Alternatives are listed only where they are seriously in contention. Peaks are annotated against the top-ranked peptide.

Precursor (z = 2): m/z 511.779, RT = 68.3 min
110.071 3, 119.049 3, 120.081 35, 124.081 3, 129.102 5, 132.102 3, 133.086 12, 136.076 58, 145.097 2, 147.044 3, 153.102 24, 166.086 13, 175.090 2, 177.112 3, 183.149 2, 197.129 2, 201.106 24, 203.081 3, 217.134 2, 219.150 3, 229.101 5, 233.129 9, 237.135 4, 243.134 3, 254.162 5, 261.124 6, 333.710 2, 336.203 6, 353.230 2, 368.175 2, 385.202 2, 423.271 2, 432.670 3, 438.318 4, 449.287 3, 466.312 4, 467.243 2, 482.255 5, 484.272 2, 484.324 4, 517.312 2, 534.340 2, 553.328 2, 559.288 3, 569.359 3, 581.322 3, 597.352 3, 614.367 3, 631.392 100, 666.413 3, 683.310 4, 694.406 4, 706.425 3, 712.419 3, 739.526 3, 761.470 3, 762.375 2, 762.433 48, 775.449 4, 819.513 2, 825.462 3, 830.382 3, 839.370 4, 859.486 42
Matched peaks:
immonium F: 120.081
immonium Y: 136.076
y1: 166.086
internal-PM-CO: 201.106
internal-PM: 229.101
a2: 233.129
internal-PR: 254.162
b2: 261.124
internal-PRV: 353.230
internal-MPR: 385.202
internal-PRVI: 466.312
internal-PMPR: 482.255
internal-MPRV: 484.272
y4-NH3: 517.312
y4: 534.340
internal-PMPRV: 581.322
y5-NH3: 614.367
y5: 631.392
internal-PMPRVI: 694.406
y6: 762.433
y7: 859.486
Top candidate: YPMPRVIF, very high
PTMs: none
Molecular formula: C50H75N11O10S
Matched intensity: 70%
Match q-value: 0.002
Organism: Homo sapiens
Order not fixed by the main ion series: R5-I7

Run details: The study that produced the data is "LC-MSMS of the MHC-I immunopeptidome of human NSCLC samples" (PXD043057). In terms of species, the sample is from Homo sapiens. Experimental condition: material: lung tumor tissue; clinical group: non-small cell lung carcinoma; extract: MHC class I immunoprecipitation (W6/32), eluted peptides. Take into account that no protease digestion was applied to these peptides. The measurements were made on orbitrap.